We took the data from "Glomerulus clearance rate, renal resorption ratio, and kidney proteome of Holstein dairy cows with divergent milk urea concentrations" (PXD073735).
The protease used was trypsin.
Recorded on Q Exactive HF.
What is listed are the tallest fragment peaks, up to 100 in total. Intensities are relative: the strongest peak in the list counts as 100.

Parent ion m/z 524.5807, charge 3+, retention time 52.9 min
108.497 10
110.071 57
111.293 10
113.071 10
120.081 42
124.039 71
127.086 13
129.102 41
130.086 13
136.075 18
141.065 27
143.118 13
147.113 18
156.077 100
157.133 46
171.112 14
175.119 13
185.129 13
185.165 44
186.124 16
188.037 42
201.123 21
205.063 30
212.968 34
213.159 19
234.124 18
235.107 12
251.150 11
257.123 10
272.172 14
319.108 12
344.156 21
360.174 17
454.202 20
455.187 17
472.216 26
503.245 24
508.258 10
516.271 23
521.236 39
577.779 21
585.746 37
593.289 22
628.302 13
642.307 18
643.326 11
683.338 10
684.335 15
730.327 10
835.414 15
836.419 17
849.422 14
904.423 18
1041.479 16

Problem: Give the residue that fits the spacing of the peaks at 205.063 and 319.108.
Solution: A residue mass of 114.043, that of asparagine (N), matches the observed gap of 114.045.

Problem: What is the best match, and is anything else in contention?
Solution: GM(ox)NVLHDFGIQSTH
Assignment confidence: high

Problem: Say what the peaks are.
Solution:
156.077	y(1)
257.123	y(2)
344.156	y(3)
472.216	y(4)
904.423	y(8)
1041.479	y(9)
521.236	y(9)^2
577.779	y(10)^2
684.335	y(12)^2
205.063	b(2)
319.108	b(3)
454.202	y(4)-H2O
455.187	y(4)-NH3
141.065	b(2)-CH4SO
503.245	parent-CH4SO^3
110.071	imm. H
120.081	imm. F

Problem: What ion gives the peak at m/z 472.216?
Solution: It is y(4) at m/z 472.216: the last 4 residues (QSTH), charge 1+.

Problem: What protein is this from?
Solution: Glucose-6-phosphatase catalytic subunit 1 (G6PC1, Q29RU6), residues 4 to 17.

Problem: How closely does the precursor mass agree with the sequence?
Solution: With a calculated m/z of 524.5806, the error comes to +0.3 ppm.

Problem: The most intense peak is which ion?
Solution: m/z 156.077, ion y(1), the last residue (H), charge 1+.